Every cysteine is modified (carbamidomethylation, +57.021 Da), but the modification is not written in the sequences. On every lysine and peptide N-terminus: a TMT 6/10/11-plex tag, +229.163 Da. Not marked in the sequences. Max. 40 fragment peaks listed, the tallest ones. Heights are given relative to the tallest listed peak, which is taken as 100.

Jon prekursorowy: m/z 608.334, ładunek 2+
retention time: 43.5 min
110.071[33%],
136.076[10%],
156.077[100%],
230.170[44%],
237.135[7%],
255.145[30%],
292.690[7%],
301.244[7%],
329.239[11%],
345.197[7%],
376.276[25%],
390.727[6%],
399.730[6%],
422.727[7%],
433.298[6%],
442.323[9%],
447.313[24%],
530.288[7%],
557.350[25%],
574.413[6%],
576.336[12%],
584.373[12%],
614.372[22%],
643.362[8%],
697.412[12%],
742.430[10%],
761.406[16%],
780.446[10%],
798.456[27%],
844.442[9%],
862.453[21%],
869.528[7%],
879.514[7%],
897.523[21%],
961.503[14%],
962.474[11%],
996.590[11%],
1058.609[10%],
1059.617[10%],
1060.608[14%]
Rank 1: VLDGM(+15.99)TVVH
Estimated probability: 70%
Next best: VIDGM(+15.99)TVVH - 30%
Neutral mass: 1214.653 Da
Ions assigned, taking the likeliest candidate:
| m/z | ion |
|---|---|
| 110.071 | Imm-H |
| 156.077 | y1 |
| 230.170 | intact tag |
| 237.135 | y2-H2O |
| 255.145 | y2 |
| 301.244 | a1 |
| 329.239 | b1 |
| 442.323 | b2 |
| 557.350 | b3 |
| 576.336 | parent-CH4SO²⁺ |
| 614.372 | b4 |
| 697.412 | b5-CH4SO |
| 761.406 | b5 |
| 798.456 | b6-CH4SO |
| 844.442 | b6-H2O |
| 862.453 | b6 |
| 897.523 | b7-CH4SO |
| 996.590 | b8-CH4SO |

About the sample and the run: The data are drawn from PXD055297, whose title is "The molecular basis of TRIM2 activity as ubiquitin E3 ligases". Species listed for the study: Homo sapiens and Mus musculus. The sample: method: TMT isobaric labelling, high pH reversed-phase fractionation, nanoLC-MS/MS DDA; fraction: fraction 11. Peptides were generated by digestion with trypsin. Dissociation method: HCD.